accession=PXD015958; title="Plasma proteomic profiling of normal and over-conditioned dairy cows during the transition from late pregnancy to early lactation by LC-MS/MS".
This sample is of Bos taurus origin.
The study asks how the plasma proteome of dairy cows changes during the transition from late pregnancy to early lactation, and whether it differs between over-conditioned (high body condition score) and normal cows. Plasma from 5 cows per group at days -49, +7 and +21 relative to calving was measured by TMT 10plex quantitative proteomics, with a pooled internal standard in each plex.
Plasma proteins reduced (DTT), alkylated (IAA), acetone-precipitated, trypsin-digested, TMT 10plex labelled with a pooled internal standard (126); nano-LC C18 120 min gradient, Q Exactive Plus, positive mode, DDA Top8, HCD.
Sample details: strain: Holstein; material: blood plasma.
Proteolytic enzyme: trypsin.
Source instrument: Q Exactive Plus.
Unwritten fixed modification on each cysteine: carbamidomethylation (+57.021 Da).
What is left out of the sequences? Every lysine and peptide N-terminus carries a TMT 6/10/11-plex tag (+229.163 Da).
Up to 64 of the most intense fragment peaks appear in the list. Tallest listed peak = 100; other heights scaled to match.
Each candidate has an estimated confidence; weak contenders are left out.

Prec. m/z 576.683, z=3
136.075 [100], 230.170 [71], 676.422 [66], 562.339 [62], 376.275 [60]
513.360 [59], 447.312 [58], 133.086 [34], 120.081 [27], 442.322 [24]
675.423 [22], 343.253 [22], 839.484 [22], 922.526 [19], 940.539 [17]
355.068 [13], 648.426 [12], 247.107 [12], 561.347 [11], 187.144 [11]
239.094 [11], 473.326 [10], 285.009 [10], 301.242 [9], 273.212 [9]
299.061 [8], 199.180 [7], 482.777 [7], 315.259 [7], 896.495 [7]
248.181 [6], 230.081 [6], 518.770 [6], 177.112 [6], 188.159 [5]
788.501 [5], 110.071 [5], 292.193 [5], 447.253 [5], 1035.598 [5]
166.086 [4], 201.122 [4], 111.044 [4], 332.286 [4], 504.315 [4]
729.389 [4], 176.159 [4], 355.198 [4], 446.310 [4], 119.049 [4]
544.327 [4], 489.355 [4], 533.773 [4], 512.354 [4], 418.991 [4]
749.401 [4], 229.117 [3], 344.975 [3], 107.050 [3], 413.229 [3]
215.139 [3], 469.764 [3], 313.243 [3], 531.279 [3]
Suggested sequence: LVAYYTLIN(deam)AK (high)
Chemical formula: C77[13C]8H136N14[15N]2O21
Calculated mass: 1727.0275 Da
Explained intensity: 69%
Backbone bonds with an ion: 10 of 10
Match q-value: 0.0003
Protein match: Complement C3 (C3, Q2UVX4)
Observed mass: 1727.027 Da
Assignments:
136.075 [100] "imm. Y", 230.170 [71] "tag ion", 676.422 [66] "b(4)", 562.339 [62] "y(3)", 376.275 [60] "y(1)"
513.360 [59] "b(3)", 447.312 [58] "y(2)", 133.086 [34] "unknown", 120.081 [27] "unknown", 442.322 [24] "b(2)"
675.423 [22] "y(4)", 343.253 [22] "b(1)", 839.484 [22] "b(5)", 922.526 [19] "b(6)-H2O", 940.539 [17] "b(6)"
355.068 [13] "unknown", 648.426 [12] "a(4)", 247.107 [12] "unknown", 561.347 [11] "unknown", 187.144 [11] "internal-TL-CO"
239.094 [11] "unknown", 473.326 [10] "unknown", 285.009 [10] "unknown", 301.242 [9] "unknown", 273.212 [9] "unknown"
299.061 [8] "unknown", 199.180 [7] "unknown", 482.777 [7] "unknown", 315.259 [7] "a(1)", 896.495 [7] "unknown"
248.181 [6] "unknown", 230.081 [6] "unknown", 518.770 [6] "unknown", 177.112 [6] "unknown", 188.159 [5] "unknown"
788.501 [5] "y(5)", 110.071 [5] "unknown", 292.193 [5] "unknown", 447.253 [5] "unknown", 1035.598 [5] "b(7)-H2O"
166.086 [4] "unknown", 201.122 [4] "internal-IN(deam)-CO", 111.044 [4] "unknown", 332.286 [4] "unknown", 504.315 [4] "unknown"
729.389 [4] "unknown", 176.159 [4] "unknown", 355.198 [4] "unknown", 446.310 [4] "unknown", 119.049 [4] "unknown"
544.327 [4] "y(3)-H2O", 489.355 [4] "unknown", 533.773 [4] "unknown", 512.354 [4] "unknown", 418.991 [4] "unknown"
749.401 [4] "unknown", 229.117 [3] "internal-IN(deam)", 344.975 [3] "unknown", 107.050 [3] "unknown", 413.229 [3] "unknown"
215.139 [3] "internal-TL", 469.764 [3] "unknown", 313.243 [3] "unknown", 531.279 [3] "unknown"